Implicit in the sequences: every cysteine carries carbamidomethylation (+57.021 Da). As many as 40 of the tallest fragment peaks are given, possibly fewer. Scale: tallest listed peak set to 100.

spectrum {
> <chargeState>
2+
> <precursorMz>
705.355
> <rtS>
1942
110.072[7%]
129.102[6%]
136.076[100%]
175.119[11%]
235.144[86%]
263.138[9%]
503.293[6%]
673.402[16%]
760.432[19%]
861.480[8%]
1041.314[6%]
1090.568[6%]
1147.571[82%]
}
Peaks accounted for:
immonium Y	136.08
y1	175.12
a2	235.14
b2	263.14
y5	503.29
y7	673.40
y8	760.43
y9	861.48
y13	1147.57
Rank 1: YVGGGDTSGLGTAVR, near certain, 99%
Elemental formula: C59H96N18O22; Calculated mass: 1408.6947 Da; Precursor neutral mass: 1408.695 Da; Residues whose order the peaks leave open: Y1-V2, G3-D6, G9-L10, G11-V14

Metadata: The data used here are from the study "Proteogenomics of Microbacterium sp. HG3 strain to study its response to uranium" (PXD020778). The sample comes from Microbacterium sp. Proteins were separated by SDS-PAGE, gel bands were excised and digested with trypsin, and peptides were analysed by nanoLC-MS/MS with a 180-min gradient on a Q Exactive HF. Digested with trypsin. The instrument used was Q Exactive HF.